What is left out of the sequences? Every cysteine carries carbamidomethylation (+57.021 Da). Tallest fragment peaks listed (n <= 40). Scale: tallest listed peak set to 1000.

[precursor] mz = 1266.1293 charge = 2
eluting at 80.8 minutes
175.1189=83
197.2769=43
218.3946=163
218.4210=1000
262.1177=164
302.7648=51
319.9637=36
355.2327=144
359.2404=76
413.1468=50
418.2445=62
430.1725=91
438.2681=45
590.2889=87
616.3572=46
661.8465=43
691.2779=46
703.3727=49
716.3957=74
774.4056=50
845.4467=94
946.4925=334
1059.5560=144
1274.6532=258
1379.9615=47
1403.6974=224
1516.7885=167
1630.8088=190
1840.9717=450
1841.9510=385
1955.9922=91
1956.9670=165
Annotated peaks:
175.1189 → y1
359.2404 → y3
716.3957 → y6
845.4467 → y7
946.4925 → y8
1059.5560 → y9
1274.6532 → y11
1403.6974 → y12
1516.7885 → y13
1630.8088 → y14
1840.9717 → y16
1955.9922 → y17
262.1177 → b2
691.2779 → b5
430.1725 → internal-WQD
438.2681 → internal-PLNL
Leading candidate: FNWQDPLNLESQLTEEEVAIR (confidence 99%)
PTMs: none | Elemental formula: C112H171N29O38 | Precursor error: +4.0 ppm | Share of listed intensity explained: 51% | Backbone bonds with an ion: 13 of 20 | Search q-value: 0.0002 | Source protein: glutaryl-CoA dehydrogenase (ETF) (152078_at, Q9VMC6) | Location: 29-49 | Taxon: Drosophila melanogaster

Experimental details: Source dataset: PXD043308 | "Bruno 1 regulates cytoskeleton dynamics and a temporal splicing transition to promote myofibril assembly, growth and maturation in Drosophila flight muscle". The origin of the sample is Drosophila melanogaster. Experimental condition: material: flight muscle. Protease for the digest: trypsin. Precursors were fragmented using HCD; instrument: Q Exactive HF.